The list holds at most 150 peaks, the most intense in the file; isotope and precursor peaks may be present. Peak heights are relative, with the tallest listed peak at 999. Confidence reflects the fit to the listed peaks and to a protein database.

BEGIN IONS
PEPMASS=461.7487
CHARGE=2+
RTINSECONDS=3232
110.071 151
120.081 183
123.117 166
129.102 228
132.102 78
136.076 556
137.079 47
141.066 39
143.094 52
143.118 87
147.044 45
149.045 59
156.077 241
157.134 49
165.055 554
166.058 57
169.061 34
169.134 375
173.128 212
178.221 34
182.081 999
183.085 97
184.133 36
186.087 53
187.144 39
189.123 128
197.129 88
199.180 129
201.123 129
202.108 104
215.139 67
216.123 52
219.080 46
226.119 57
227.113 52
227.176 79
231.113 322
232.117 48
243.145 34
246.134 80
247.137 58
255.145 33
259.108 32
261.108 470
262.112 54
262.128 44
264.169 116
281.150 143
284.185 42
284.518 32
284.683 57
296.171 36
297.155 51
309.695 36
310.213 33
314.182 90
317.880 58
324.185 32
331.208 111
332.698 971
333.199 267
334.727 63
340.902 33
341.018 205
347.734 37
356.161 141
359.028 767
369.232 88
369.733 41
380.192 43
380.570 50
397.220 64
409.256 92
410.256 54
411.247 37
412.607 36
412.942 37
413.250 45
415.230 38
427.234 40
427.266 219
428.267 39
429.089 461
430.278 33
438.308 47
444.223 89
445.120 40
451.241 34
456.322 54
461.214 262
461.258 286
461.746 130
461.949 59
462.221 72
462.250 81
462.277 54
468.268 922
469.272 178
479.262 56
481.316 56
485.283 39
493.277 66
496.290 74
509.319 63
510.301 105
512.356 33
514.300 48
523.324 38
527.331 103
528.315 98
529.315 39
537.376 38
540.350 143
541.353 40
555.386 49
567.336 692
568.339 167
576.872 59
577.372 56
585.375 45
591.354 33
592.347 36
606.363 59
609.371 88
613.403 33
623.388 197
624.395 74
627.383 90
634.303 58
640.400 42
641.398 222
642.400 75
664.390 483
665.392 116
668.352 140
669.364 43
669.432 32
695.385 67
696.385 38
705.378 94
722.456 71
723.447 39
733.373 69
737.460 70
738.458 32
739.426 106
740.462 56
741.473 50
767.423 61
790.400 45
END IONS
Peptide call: [-17.0265]-QFPVGRVH (99%)
PTMs: cyclisation to pyroglutamate on the N-terminus | Precursor error: +0.8 ppm | Matched intensity: 31% | Backbone bonds with an ion: 6 of 7 | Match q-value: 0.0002 | Order taken from the database: Q1-F2
Annotated peaks: immonium H at 110.071 | immonium F at 120.081 | y1 at 156.077 | a2 at 231.113 | a2 iso1 at 232.117 | y2 at 255.145 | b2 at 259.108 | y6-NH3(2+) at 324.185 | y6(2+) at 332.698 | y6(2+) iso1 at 333.199 | b3 at 356.161 | y3 at 411.247 | y4-NH3 at 451.241 | p(2+) at 461.746 | p(2+) iso1 at 462.250 | y4 at 468.268 | y4 iso1 at 469.272 | PVGRV internal at 509.319 | y5 at 567.336 | y5 iso1 at 568.339 | y6 at 664.390 | y6 iso1 at 665.392 | b6 at 668.352 | a7 at 739.426 | b7 at 767.423

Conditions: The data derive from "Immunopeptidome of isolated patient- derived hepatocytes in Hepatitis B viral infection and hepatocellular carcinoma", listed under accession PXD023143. The sample comes from Homo sapiens. The sample: extract: HLA-I bound peptides (immunoprecipitation). A protease was not used on the sample before the peptides were measured. Peptides were fragmented with HCD and the spectra were recorded on Orbitrap Fusion Lumos.